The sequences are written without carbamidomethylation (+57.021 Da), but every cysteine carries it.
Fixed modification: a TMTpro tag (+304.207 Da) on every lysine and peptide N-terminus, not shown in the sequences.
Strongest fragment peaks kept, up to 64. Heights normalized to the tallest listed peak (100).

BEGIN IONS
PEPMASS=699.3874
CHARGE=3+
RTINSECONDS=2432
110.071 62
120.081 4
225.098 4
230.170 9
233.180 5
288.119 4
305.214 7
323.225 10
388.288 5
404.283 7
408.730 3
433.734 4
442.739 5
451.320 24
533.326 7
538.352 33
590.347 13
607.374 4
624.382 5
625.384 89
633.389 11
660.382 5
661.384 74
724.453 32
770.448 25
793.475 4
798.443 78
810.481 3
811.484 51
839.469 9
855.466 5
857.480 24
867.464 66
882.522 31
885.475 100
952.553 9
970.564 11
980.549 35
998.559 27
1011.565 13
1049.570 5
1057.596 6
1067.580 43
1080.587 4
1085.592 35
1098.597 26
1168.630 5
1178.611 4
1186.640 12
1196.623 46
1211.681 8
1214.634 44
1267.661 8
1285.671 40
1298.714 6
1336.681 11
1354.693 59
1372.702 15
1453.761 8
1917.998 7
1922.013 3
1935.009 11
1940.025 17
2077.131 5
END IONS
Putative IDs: {"VEGAHSLSEASVSSK": "99%"}
Elemental formula: C77[13C]14H152N20[15N]4O31
Monoisotopic mass: 2095.1406 Da
Precursor mass error: -0.1 ppm
Intensity explained: 89%
Protein: ubiquitinyl hydrolase 1 (Otud4, A0ABK0LA32)
Protein positions: 911-925
Taxon: Rattus norvegicus
Precursor neutral mass: 2095.140 Da
Fragment matches: y1 +K = 451.320, y2 +S = 538.352, y3 +S = 625.384, y4 +V = 724.453, y5 +S = 811.484, y6 +A = 882.522, y7 +E = 1011.565, y8 +S = 1098.597, y9 +L = 1211.681, y10 +S = 1298.714, b1 +V = 404.283, b2 +E = 533.326, b3 +G = 590.347, b4 +A = 661.384, b5 +H = 798.443, b6 +S = 885.475, b7 +L = 998.559, b8 +S = 1085.592, b9 +E = 1214.634, b10 +A = 1285.671, b11 +S = 1372.702, y3-H2O = 607.374, y5-H2O = 793.475, y8-H2O = 1080.587, b6-H2O = 867.464, b7-H2O = 980.549, b8-H2O = 1067.580, b9-H2O = 1196.623, b10-H2O = 1267.661, b11-H2O = 1354.693, b12-H2O = 1453.761, a4 = 633.389, a5 = 770.448, a6 = 857.480, a7 = 970.564, a8 = 1057.596, a9 = 1186.640, internal HS = 225.098, internal SEA = 288.119, Imm-H = 110.071, intact tag = 305.214

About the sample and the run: Source organism: Rattus norvegicus. Recorded for this sample: material: hippocampus; time: young adult (8 weeks old at start); tmt mix: ethanol gavage and water gavage rats; fraction: 22. Protease used: trypsin. Source instrument: Q Exactive HF.